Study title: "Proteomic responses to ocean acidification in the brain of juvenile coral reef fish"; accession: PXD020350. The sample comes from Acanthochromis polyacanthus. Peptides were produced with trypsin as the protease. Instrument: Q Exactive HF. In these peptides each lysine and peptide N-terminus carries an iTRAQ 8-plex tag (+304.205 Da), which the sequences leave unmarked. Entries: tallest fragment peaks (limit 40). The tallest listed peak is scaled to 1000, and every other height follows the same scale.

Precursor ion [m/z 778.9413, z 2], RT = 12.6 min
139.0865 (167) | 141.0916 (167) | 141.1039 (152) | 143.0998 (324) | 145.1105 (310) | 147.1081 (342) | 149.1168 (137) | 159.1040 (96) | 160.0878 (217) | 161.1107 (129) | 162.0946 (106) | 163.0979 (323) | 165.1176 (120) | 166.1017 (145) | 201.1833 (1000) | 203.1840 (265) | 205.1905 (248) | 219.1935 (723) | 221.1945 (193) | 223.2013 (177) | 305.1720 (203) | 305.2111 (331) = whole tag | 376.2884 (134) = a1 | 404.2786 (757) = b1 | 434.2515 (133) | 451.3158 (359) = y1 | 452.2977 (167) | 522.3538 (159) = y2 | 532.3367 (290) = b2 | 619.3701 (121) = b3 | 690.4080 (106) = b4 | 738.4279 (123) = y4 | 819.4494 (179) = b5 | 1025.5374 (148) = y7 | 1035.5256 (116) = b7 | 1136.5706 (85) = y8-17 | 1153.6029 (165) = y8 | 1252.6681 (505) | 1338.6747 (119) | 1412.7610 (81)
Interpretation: VQSAESEAK
Conf.: 99%
Alternatives: none
Mods: only the fixed ones | Calculated mass: 1555.8667 Da | Error: +0.9 ppm | Precursor neutral mass: 1555.868 Da